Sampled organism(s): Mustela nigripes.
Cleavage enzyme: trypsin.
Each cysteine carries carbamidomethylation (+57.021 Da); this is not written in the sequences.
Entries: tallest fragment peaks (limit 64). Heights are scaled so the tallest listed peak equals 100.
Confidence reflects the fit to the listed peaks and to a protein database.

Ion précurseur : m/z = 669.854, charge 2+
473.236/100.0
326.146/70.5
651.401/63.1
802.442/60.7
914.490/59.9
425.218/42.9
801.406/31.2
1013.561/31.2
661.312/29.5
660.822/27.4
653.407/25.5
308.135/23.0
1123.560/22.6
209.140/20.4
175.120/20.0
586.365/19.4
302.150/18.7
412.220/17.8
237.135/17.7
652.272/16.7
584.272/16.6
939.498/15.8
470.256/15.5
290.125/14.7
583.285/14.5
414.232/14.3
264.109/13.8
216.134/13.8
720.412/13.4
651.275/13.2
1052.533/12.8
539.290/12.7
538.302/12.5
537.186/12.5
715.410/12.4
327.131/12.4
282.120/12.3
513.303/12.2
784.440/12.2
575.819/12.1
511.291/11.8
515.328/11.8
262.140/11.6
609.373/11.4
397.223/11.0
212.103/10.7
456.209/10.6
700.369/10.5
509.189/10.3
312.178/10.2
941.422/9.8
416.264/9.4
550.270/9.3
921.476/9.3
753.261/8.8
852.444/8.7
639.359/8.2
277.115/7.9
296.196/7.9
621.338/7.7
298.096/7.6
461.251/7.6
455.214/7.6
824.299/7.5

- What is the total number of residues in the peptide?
  12 residues.

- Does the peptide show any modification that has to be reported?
  No.

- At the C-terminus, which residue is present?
  Lysine, i.e. K.

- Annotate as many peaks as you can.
  - 262.140: y2+
- 308.135: b3-H2O+
- 326.146: b3+
- 327.131: internal PND
- 397.223: a4+
- 425.218: b4+
- 456.209: y4-NH3+
- 473.236: y4+
- 538.302: b5+
- 539.290: b10++
- 575.819: y10++
- 583.285: y5-H2O+
- 584.272: y5-NH3+
- 621.338: b6-H2O+
- 700.369: y6+
- 720.412: b7-H2O+
- 801.406: y7+
- 914.490: y8+
- 1013.561: y9+

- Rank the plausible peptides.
  STHVITVQPNDK
Conf.: 99%
Also possible: none found